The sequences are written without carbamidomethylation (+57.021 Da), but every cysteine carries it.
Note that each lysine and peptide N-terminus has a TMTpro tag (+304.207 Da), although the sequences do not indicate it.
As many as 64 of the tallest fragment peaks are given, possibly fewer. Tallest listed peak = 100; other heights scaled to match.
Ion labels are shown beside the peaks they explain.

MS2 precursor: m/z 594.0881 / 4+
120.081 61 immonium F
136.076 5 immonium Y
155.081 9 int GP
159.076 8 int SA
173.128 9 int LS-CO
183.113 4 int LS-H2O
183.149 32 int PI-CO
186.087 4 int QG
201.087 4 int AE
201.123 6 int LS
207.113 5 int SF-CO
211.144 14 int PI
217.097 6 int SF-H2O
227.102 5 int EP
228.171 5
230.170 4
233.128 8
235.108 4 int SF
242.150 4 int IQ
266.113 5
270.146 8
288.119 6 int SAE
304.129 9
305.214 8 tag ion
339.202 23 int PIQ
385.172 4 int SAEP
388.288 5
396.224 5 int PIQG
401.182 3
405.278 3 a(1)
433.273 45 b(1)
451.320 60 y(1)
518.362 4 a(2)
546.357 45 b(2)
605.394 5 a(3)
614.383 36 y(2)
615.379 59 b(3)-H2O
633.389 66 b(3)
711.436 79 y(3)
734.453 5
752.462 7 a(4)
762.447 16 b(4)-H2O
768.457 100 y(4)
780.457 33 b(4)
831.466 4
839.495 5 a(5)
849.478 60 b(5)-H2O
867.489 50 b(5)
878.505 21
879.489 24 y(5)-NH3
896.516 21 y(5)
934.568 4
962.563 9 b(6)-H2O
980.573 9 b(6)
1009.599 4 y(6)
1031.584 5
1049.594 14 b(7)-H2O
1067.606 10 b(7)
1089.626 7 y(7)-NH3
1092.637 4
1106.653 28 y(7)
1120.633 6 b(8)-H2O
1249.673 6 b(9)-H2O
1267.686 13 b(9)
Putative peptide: QLSFSLSAEPIQGPYK
Probability correct: 99%
Lower-ranked matches: none
PTMs: only the fixed ones
Molecular formula: C97[13C]14H175N21[15N]4O31
Calculated monoisotopic mass: 2372.3237 Da
Backbone bonds with an ion: 14 of 15
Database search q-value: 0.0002

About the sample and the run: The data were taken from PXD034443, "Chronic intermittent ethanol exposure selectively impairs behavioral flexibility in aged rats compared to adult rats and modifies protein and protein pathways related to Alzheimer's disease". The sample under study is from Rattus norvegicus. Experimental condition: material: hippocampus; time: aged (70 weeks old at start); tmt mix: ethanol gavage and water gavage rats; fraction: 12. The proteins were cleaved with trypsin. What were the spectra measured on? Q Exactive HF.